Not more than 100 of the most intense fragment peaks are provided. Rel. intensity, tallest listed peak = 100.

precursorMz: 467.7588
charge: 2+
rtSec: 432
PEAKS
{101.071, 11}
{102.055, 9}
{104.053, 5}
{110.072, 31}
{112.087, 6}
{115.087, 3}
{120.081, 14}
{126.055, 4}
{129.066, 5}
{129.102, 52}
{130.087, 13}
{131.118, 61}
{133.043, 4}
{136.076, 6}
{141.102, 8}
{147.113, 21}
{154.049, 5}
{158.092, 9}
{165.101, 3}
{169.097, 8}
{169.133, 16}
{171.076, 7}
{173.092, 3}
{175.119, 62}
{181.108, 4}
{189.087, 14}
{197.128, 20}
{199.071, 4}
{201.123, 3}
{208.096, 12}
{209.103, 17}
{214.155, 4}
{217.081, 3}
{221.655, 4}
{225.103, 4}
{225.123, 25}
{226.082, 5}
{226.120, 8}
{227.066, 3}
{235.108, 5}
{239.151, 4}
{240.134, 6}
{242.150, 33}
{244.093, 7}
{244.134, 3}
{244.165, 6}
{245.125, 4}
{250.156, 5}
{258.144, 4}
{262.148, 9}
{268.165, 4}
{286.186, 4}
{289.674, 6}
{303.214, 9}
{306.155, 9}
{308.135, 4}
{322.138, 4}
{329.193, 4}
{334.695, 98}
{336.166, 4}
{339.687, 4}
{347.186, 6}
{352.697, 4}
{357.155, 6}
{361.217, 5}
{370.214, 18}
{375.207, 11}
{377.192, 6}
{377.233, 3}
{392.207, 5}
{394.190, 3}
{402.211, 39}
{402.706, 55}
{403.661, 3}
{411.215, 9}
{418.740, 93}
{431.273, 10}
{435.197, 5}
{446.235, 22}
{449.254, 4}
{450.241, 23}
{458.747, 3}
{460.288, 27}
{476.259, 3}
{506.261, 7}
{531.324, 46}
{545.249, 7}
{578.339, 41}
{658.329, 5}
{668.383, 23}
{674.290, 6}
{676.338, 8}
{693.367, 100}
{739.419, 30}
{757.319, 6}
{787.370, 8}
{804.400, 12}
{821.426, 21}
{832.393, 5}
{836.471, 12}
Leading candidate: LQDFQKR
Certainty: firm
Elemental formula: C41H67N13O12
Bond coverage: 6 of 6
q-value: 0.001
Order not shown by the fragments: none
Fragment assignments:
mz,ion
175.119,y1
303.214,y2
431.273,y3
578.339,y4
289.674,y4++
693.367,y5
347.186,y5++
821.426,y6
411.215,y6++
242.150,b2
158.092,y1-NH3
286.186,y2-NH3
676.338,y5-NH3
804.400,y6-NH3
402.211,y6-H2O++
402.706,y6-NH3++
225.123,b2-NH3
214.155,a2
101.071,Imm-Q
112.087,Imm-R-NH3
120.081,Imm-F
Likely co-fragmented peptide: VPAHAVVSR, 2+, precursor 468.27. Ions: b2 197.128, b3 268.165, y3 361.217, y4 460.288, b5 476.259, y5 531.324, y6 668.383, y7 739.419, y8 836.471

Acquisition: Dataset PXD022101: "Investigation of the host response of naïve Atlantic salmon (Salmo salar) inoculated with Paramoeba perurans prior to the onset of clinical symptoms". The specimen is from Salmo salar. Recorded for this sample: material: blood serum. enzyme=trypsin. Acquisition: HCD on Q Exactive.